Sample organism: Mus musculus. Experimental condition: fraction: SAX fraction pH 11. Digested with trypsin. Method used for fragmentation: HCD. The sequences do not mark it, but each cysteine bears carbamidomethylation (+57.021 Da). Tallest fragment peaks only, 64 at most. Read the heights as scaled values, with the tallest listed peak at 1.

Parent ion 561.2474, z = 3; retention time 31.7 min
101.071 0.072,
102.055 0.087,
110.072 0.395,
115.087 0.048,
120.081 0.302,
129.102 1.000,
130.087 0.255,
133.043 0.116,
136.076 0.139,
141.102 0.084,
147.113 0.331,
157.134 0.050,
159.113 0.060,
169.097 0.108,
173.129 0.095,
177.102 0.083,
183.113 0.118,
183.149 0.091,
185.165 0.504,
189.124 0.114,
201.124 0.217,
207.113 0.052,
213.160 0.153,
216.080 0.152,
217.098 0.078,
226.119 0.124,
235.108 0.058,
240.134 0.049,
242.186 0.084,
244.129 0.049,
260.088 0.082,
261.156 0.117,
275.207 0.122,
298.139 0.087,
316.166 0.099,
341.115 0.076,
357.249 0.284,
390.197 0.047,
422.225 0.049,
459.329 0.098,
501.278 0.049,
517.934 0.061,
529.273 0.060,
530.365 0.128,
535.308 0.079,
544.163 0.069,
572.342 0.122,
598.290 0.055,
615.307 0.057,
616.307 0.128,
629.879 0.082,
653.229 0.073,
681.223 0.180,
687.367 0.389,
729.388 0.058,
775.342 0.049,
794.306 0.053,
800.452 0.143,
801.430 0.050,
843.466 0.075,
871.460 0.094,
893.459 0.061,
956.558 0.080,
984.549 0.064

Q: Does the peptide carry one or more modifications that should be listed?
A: No reportable modification.

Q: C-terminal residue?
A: K, lysine.

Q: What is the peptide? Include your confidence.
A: CMDHHILCGPAENK [99%]

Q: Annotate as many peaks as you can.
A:
102.055 → imm. E
110.072 → imm. H
129.102 → y1-18
130.087 → y1-17
133.043 → a1
147.113 → y1
226.119 → int. GPA
244.129 → y2-17
261.156 → y2
298.139 → int. PAE
341.115 → b5(2+)
390.197 → y3
544.163 → b4
598.290 → y6-17
615.307 → y6
653.229 → a5
681.223 → b5
775.342 → y7
794.306 → b6